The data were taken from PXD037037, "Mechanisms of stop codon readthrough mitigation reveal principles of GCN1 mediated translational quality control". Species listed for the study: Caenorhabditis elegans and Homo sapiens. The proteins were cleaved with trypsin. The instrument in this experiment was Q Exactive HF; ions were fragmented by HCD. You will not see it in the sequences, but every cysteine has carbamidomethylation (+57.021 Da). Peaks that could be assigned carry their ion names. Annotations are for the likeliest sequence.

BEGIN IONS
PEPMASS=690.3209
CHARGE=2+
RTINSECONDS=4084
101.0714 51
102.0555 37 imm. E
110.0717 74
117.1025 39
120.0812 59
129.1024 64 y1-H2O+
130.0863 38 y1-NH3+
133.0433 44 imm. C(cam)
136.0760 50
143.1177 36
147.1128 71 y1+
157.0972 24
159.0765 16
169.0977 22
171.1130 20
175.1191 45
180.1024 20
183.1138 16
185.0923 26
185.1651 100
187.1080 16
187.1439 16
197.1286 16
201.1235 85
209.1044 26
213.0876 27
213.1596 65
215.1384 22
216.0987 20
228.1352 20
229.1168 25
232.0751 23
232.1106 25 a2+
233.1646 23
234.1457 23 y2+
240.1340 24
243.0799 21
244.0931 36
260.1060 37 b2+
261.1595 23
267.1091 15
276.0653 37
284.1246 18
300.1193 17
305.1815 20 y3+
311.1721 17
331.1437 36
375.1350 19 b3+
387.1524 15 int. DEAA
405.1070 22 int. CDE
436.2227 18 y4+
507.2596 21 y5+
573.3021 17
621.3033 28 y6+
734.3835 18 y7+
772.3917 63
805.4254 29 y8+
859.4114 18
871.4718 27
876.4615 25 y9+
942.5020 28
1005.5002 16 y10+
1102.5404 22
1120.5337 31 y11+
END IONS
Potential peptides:
- VCDEAAINAMASK - 0.99
Mods: only the fixed ones
Chemical formula: C55H94N16O21S2
Precursor error: +3.7 ppm
Matched intensity: 30%
Cleavages seen: 11 of 12
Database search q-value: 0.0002
Protein: Dystroglycan 1 (dgn-1, Q22629)
Protein positions: 403-415
Taxon: Caenorhabditis elegans
Neutral mass: 1378.627 Da
Order not fixed by the main ion series: V1-C2